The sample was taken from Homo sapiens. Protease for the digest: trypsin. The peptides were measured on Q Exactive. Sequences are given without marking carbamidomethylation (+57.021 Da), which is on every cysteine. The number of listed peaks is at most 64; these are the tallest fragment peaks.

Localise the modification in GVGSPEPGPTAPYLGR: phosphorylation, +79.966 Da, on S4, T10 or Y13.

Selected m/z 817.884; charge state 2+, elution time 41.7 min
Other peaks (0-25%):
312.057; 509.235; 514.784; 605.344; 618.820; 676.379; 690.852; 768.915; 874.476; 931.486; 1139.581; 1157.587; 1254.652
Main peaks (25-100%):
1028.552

The answer is S4, corresponding to GVGS[Phospho]PEPGPTAPYLGR. The modification must be on S4, not on T10, to fit y10²⁺ at 514.784, y10 at 1028.552 and y12 at 1254.652. Ion(s) y10²⁺ at 514.784, y5 at 605.344 and y10 at 1028.552: match for S4, no match for Y13.

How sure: 99%
Marked peaks: b6-H3PO4 509.235; y10²⁺ 514.784; y5 605.344; y12-H2O²⁺ 618.820; y6 676.379; y14-H3PO4²⁺ 690.852; y8 874.476; y9 931.486; y10 1028.552; y11-H2O 1139.581; y11 1157.587; y12 1254.652